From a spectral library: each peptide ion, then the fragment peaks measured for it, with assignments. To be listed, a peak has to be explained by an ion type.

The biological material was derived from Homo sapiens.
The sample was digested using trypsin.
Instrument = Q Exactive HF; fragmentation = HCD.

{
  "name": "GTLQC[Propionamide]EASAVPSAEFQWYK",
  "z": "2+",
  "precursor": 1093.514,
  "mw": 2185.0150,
  "peak_list": [[159.090,34,"immonium W"],[254.148,51,"b_3-H2O"],[310.176,40,"y_2"],[385.170,46,"internal PSAE"],[624.318,71,"y_4"],[660.295,160,"internal PSAEFQ"],[771.384,80,"y_5"],[971.448,54,"y_7"],[1155.543,1000,"y_9"],[1254.602,231,"y_10"],[1325.659,152,"y_11"],[1412.684,214,"y_12"],[1483.717,177,"y_13"]]
}
Certainty: confident, 99%